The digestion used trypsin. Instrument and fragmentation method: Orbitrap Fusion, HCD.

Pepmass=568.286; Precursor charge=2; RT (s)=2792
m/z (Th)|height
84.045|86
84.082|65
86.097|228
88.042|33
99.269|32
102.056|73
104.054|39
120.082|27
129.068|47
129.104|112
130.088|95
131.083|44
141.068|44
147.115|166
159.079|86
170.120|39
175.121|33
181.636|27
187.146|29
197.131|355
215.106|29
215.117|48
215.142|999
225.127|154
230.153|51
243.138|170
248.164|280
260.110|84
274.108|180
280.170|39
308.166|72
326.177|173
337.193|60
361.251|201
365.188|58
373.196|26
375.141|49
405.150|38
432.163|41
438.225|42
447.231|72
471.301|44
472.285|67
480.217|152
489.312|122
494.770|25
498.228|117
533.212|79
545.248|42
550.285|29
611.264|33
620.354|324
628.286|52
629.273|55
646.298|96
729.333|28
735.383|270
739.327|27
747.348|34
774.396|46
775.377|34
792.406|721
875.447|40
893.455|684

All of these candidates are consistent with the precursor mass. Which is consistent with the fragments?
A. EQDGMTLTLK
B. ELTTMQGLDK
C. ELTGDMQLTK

(C)
Matched ions (b and y): 2 for A, 5 for B and 10 for C.

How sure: 99%
Fragment ions: 84.045 immonium E-H2O; 84.082 immonium K-NH3; 86.097 immonium L/I; 88.042 immonium D; 102.056 a(1); 104.054 immonium M; 129.104 y(1)-H2O; 130.088 y(1)-NH3; 131.083 int. TG-CO; 141.068 int. TG-H2O; 147.115 y(1); 159.079 int. TG; 215.142 a(2); 225.127 b(2)-H2O; 230.153 y(2)-H2O; 243.138 b(2); 248.164 y(2); 260.110 int. MQ; 274.108 int. TGD; 326.177 b(3)-H2O; 361.251 y(3); 373.196 int. MQL; 375.141 int. DMQ; 405.150 int. TGDM; 432.163 int. GDMQ; 438.225 y(8)-H2O^2; 447.231 y(8)^2; 471.301 y(4)-H2O; 472.285 y(4)-NH3; 489.312 y(4); 494.770 y(9)-H2O^2; 498.228 b(5)-H2O; 620.354 y(5); 629.273 b(6)-H2O; 735.383 y(6); 774.396 y(7)-H2O; 775.377 y(7)-NH3; 792.406 y(7); 875.447 y(8)-H2O; 893.455 y(8)